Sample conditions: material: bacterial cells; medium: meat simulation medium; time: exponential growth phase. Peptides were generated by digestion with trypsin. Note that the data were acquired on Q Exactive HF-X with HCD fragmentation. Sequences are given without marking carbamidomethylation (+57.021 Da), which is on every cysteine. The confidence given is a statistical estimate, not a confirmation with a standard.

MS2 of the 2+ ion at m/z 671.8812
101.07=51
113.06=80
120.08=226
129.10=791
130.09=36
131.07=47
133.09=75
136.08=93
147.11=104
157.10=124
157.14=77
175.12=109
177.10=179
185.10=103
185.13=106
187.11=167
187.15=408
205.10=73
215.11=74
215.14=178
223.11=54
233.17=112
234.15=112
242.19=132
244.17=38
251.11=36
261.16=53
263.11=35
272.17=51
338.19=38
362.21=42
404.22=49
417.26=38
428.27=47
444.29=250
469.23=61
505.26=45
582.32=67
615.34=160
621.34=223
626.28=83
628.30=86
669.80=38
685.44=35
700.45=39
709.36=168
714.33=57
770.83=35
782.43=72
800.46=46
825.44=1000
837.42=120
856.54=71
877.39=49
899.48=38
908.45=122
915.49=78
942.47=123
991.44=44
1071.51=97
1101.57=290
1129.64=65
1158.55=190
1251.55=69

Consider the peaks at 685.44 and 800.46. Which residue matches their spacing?
The match is aspartate (D): gap 115.02, residue mass 115.03.

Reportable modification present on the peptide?
No, none.

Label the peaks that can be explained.
147.11: y1 +K, 234.15: y2 +S, 444.29: y4 +PI, 685.44: y6 +QL, 800.46: y7 +D, 915.49: y8 +D, 1101.57: y9 +W, 615.34: y10(2+) +K, 242.19: b2 +IK, 428.27: b3 +W, 899.48: b7, 129.10: y1-H2O, 130.09: y1-NH3, 101.07: imm. Q

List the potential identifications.
1. IKWDDQLPISK (99%)
Probably mixed in: SPSECSILMYR (2+, m/z 671.82): 175.12: y1, 185.10: b2, 338.19: y2, 469.23: y3, 582.32: y4, 782.43: y6, 942.47: y7, 1071.51: y8, 1158.55: y9